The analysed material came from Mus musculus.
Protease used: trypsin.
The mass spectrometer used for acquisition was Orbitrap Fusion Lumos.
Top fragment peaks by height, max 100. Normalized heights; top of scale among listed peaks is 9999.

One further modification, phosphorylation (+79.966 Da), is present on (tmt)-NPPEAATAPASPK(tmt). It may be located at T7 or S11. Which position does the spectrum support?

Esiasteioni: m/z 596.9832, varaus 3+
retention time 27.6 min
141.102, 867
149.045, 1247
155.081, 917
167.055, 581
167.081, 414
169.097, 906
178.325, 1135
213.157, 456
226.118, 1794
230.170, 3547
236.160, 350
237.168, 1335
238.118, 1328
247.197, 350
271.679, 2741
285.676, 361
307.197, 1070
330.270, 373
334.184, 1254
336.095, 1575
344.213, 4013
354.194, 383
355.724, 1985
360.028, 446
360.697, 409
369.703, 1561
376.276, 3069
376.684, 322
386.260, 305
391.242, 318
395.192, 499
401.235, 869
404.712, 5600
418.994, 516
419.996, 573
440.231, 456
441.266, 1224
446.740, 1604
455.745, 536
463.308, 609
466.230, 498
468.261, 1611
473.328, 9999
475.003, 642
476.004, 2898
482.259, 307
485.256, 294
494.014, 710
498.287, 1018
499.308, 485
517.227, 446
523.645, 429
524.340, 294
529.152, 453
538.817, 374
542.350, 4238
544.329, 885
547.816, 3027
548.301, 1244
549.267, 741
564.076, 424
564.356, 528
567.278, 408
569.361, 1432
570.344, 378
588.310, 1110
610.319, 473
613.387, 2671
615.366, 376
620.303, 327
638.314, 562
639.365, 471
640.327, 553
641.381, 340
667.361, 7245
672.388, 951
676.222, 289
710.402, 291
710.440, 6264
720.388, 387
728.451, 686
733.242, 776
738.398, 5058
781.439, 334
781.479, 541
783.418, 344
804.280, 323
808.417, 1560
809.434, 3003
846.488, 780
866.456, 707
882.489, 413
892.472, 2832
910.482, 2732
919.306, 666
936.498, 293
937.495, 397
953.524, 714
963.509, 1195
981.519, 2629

So it is S11: (tmt)-NPPEAATAPAS(ph)PK(tmt). On the basis of y5++ at 404.712, b7 at 910.482 and b8 at 981.519, the site that fits is S11, not T7.

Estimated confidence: 99%
Ion assignments:
m/z 376.276: y1
m/z 473.328: y2
m/z 237.168: y2++
m/z 640.327: y3
m/z 808.417: y5
m/z 404.712: y5++
m/z 440.231: y6++
m/z 344.213: b1
m/z 441.266: b2
m/z 667.361: b4
m/z 738.398: b5
m/z 809.434: b6
m/z 910.482: b7
m/z 981.519: b8
m/z 542.350: y3-H3PO4
m/z 271.679: y3-H3PO4++
m/z 613.387: y4-H3PO4
m/z 307.197: y4-H3PO4++
m/z 710.440: y5-H3PO4
m/z 355.724: y5-H3PO4++
m/z 781.479: y6-H3PO4
m/z 391.242: y6-H3PO4++
m/z 720.388: b5-H2O
m/z 892.472: b7-H2O
m/z 963.509: b8-H2O
m/z 639.365: a4
m/z 710.402: a5
m/z 781.439: a6
m/z 882.489: a7
m/z 953.524: a8
m/z 141.102: internal AP-CO
m/z 169.097: internal AP
m/z 336.095: internal PAS(ph)
m/z 395.192: internal PPEA
m/z 466.230: internal PPEAA
m/z 567.278: internal PPEAAT
m/z 230.170: whole tag